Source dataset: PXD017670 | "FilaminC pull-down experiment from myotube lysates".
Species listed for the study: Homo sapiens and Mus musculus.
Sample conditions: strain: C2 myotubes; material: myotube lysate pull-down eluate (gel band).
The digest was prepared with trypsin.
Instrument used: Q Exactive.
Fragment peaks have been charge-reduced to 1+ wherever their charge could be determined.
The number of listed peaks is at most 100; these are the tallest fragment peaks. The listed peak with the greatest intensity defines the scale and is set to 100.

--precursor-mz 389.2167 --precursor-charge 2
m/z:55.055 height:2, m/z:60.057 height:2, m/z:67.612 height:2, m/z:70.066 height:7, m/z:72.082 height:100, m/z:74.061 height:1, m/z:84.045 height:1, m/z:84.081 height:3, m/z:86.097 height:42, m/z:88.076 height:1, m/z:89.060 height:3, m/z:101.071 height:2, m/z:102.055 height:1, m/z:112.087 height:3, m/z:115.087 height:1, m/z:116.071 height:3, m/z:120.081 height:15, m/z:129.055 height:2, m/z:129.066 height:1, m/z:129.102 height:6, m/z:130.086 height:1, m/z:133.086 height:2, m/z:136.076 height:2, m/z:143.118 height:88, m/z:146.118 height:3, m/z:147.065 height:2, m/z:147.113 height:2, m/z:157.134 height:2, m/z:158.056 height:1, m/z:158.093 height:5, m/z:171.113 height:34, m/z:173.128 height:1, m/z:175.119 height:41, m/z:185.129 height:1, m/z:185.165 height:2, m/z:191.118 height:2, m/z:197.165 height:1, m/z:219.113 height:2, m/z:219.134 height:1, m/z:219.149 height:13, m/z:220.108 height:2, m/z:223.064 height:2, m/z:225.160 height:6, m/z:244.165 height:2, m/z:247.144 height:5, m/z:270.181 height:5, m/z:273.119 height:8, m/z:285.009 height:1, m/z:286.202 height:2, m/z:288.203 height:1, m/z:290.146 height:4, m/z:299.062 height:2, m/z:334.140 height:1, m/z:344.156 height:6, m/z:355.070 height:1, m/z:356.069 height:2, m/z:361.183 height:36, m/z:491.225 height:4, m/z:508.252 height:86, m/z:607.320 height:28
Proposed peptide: GLVFADR
Probability correct: 0.98
Modified residues: none | Formula: C35H56N10O10 | Mass error: +1.0 ppm | Protein: Beta-galactosidase (lacZ, P00722) | Organism: Escherichia coli | Order taken from the database: G1-L2
Assignments: immonium V = 72.082, immonium L/I = 86.097, immonium R-17 = 112.087, immonium F = 120.081, a2 = 143.118, y1-17 = 158.093, b2 = 171.113, y1 = 175.119, int FA-28 = 191.118, int FA = 219.113, int VF-28 = 219.149, int VF = 247.144, b3 = 270.181, y2-17 = 273.119, y2 = 290.146, int FAD = 334.140, y3-17 = 344.156, y3 = 361.183, y4-17 = 491.225, y4 = 508.252, y5 = 607.320